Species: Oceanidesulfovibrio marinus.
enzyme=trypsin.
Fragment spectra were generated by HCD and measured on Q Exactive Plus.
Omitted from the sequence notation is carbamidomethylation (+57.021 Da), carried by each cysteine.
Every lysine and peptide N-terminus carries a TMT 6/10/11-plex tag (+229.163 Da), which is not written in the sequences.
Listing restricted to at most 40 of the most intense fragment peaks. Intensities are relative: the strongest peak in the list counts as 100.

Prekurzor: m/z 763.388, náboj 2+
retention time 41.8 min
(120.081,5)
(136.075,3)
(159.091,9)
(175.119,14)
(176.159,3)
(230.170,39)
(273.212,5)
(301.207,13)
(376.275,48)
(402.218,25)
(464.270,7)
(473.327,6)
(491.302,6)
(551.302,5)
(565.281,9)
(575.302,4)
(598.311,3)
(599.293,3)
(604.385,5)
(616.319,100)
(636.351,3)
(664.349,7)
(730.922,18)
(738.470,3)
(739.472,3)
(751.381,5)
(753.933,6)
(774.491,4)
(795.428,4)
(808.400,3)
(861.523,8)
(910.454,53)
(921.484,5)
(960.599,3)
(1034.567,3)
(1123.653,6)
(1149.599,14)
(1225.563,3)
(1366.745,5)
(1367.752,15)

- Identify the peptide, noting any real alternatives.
  AYSLMDPSWAR
ID confidence: confident
Next best: none found

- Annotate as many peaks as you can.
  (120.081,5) [?]
(136.075,3) [imm. Y]
(159.091,9) [imm. W]
(175.119,14) [y1]
(176.159,3) [?]
(230.170,39) [cleaved tag]
(273.212,5) [a1]
(301.207,13) [b1]
(376.275,48) [?]
(402.218,25) [?]
(464.270,7) [b2]
(473.327,6) [?]
(491.302,6) [?]
(551.302,5) [b3]
(565.281,9) [?]
(575.302,4) [?]
(598.311,3) [y5-H2O]
(599.293,3) [y5-NH3]
(604.385,5) [?]
(616.319,100) [y5]
(636.351,3) [?]
(664.349,7) [?]
(730.922,18) [?]
(738.470,3) [?]
(739.472,3) [?]
(751.381,5) [?]
(753.933,6) [?]
(774.491,4) [?]
(795.428,4) [b5]
(808.400,3) [?]
(861.523,8) [?]
(910.454,53) [b6]
(921.484,5) [?]
(960.599,3) [?]
(1034.567,3) [?]
(1123.653,6) [?]
(1149.599,14) [?]
(1225.563,3) [y10]
(1366.745,5) [?]
(1367.752,15) [?]
Another precursor seems to contribute: GDYVSGLLDK, charge 2, m/z 762.94; its peaks: y1 376.275, b2 402.218, y2 491.302, b3 565.281, y3 604.385, b4 664.349, b5 751.381, y5 774.491, b6 808.400, y6 861.523, b7 921.484, b8 1034.567, y8 1123.653, b9 1149.599